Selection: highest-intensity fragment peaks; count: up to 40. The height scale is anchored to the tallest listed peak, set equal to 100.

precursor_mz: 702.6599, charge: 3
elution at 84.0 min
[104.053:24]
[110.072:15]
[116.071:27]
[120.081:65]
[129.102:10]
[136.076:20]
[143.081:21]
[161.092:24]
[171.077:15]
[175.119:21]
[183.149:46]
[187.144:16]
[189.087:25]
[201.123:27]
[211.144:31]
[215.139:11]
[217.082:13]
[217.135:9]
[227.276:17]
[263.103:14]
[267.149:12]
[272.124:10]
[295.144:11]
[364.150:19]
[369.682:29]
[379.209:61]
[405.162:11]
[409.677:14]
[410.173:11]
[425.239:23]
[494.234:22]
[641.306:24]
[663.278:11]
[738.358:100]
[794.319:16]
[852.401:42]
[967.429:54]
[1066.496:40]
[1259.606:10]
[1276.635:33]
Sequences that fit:
  STTDFFMPIVDNPFDFGR (confidence 0.99)
PTMs: none | Chemical formula: C97H136N22O29S | Theoretical neutral mass: 2104.9564 Da | Precursor mass error: +0.7 ppm | Backbone bonds with an ion: 11 of 17 | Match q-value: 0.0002 | Measured neutral mass: 2104.958 Da | Cleavage: one end was not made by the enzyme | Stretches of unproven order: S1-T2, T3-D4, F5-M7, P8-I9, F16-G17
What each peak is: {"Imm-M": 104.053, "Imm-F": 120.081, "a2": 161.092, "b2-H2O": 171.077, "y1": 175.119, "int. PI-CO": 183.149, "b2": 189.087, "int. PI": 211.144, "int. TD": 217.082, "int. DF": 263.103, "int. FF-CO": 267.149, "b3-H2O": 272.124, "int. FF": 295.144, "int. TDF": 364.150, "y6 2+": 369.682, "y3": 379.209, "b4": 405.162, "int. DFF": 410.173, "int. PIVD": 425.239, "y4": 494.234, "y5": 641.306, "y6": 738.358, "y7": 852.401, "y8": 967.429, "y9": 1066.496, "y11-NH3": 1259.606, "y11": 1276.635}

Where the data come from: The digesting enzyme was trypsin. Frag. method: HCD.